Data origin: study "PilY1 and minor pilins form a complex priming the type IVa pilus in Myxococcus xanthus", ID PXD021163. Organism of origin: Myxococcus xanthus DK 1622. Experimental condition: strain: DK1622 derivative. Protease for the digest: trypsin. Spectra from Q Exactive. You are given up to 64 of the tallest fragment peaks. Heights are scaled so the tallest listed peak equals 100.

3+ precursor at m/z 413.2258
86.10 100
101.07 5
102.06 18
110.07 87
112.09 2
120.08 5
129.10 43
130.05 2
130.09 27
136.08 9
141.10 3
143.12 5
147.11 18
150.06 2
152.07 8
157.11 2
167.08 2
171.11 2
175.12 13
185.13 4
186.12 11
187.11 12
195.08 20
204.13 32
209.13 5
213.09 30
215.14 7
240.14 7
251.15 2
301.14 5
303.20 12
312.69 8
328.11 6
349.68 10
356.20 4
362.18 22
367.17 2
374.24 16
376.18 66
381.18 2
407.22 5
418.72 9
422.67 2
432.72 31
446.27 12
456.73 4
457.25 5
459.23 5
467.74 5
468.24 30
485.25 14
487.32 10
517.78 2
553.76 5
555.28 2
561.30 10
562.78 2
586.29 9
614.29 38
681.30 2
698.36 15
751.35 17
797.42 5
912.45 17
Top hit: RQAEEHLAVGK
Confidence: near certain, 99%
Share of listed intensity explained: 72%
Cleavages seen: 8 of 10
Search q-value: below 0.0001
Protein match: Tetratricopeptide repeat protein (MXAN_5319, Q1D1K3)
Location: 395-405
Organism: Myxococcus xanthus
Observed mass: 1236.656 Da
Residues the ladder does not order: R1-A3
Fragment ions:
* 147.11 = y1
* 204.13 = y2
* 303.20 = y3
* 374.24 = y4
* 487.32 = y5
* 312.69 = y6++
* 356.20 = b3
* 485.25 = b4
* 614.29 = b5
* 751.35 = b6
* 376.18 = b6++
* 432.72 = b7++
* 468.24 = b8++
* 517.78 = b9++
* 129.10 = y1-H2O
* 130.09 = y1-NH3
* 186.12 = y2-H2O
* 187.11 = y2-NH3
* 367.17 = b6-H2O++
* 459.23 = b8-H2O++
* 457.25 = a4
* 586.29 = a5
* 407.22 = parent-H2O+++
* 143.12 = AV-CO internal
* 171.11 = AV internal
* 185.13 = LA internal
* 251.15 = HL internal
* 86.10 = imm(L/I)
* 101.07 = imm(Q)
* 102.06 = imm(E)
* 110.07 = imm(H)
* 112.09 = imm(R-NH3)